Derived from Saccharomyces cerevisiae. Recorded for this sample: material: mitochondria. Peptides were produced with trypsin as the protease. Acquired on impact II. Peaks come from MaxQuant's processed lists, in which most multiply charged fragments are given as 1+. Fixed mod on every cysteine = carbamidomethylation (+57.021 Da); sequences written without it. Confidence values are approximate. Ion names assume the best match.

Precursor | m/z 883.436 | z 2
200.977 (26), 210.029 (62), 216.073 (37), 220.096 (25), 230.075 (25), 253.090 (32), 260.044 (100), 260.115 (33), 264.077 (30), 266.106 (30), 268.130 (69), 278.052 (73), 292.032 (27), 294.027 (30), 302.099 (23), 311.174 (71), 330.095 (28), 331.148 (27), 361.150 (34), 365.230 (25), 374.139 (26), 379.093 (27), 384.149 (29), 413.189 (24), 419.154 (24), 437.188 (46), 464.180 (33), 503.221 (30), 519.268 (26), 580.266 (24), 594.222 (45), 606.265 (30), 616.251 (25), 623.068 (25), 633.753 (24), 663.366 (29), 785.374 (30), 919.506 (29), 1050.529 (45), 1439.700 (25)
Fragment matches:
519.268: y5
919.506: y9
1050.529: y10
311.174: b3-H2O
Candidates, best first:
  VTQMANAMVTSLGMSPK: weak